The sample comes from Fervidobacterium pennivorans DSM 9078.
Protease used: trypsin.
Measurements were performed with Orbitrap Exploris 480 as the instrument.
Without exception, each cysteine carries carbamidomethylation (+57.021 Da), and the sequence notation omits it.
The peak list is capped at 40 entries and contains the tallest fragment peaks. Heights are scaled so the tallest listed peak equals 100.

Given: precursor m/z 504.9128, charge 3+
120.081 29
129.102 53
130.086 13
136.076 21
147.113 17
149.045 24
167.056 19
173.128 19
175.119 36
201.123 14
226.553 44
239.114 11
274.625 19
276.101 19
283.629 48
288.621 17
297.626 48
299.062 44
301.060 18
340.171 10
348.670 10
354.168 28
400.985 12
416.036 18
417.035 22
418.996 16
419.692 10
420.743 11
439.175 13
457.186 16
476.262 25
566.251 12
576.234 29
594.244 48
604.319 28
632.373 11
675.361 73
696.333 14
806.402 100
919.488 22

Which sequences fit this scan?
HTMSHIMAQAVMR
Match probability: 99%
Other candidates: none

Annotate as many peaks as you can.
y7 at 806.402; y6 at 675.361; b5(2+) at 297.626; b5 at 594.244; y1 at 175.119; b5-H2O at 576.234; y5 at 604.319; b6(2+) at 354.168; y4 at 476.262; y8 at 919.488; b5-H2O(2+) at 288.621; b4 at 457.186; b4-H2O at 439.175; a5 at 566.251; b2 at 239.114; b7(2+) at 419.692

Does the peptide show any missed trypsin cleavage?
No missed cleavages.

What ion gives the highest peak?
Assignment for m/z 806.402: y7, i.e. the last 7 residues (MAQAVMR), charge 1+.

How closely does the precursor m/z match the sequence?
Calc. m/z 504.9126, error +0.4 ppm.

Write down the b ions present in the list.
b2, b4, b5, b6 and b7.